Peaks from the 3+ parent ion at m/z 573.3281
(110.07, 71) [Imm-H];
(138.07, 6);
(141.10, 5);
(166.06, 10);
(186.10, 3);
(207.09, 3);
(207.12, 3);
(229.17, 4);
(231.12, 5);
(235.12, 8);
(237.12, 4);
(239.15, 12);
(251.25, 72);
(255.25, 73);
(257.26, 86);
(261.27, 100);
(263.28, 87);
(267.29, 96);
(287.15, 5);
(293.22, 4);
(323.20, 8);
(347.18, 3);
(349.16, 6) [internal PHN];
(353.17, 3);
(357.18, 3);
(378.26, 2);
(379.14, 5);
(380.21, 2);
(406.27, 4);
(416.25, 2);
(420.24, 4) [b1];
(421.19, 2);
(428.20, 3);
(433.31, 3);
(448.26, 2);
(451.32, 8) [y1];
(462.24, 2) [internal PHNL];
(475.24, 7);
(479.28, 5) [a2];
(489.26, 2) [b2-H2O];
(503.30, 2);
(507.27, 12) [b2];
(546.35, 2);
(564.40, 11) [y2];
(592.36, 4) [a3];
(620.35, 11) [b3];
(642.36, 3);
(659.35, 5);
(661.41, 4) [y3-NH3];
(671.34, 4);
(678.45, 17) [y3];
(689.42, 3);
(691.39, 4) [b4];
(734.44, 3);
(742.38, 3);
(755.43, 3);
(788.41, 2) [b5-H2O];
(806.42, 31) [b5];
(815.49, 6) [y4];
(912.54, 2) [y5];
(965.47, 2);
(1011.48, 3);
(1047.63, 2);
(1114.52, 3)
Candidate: (+304.21)-DSIADPHNLK(+304.21)
Probability correct: 99%
Modified residues: a TMTpro tag on the N-terminus and a TMTpro tag on K10
Mass error: -1.8 ppm
Share of listed intensity explained: 23%
Cleavages seen: 9 of 9
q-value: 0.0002
From protein: Oxaloacetate tautomerase FAHD2A, mitochondrial (I79_003478, G3H030)
Location: 199-208
Taxon: Cricetulus griseus

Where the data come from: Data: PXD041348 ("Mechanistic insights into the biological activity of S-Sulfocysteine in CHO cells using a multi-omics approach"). Sample origin: Cricetulus griseus. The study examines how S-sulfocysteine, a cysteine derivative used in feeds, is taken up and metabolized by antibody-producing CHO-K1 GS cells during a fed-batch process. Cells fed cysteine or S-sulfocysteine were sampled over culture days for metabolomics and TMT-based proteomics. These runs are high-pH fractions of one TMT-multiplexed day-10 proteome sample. Conditions of this sample: run type: fraction series; strain: CHO-K1 GS; material: cells; extract: tryptic peptides, high pH reversed-phase fraction; fraction: fraction 2. Protease for the digest: trypsin. Measurements were performed with timsTOF Pro as the instrument.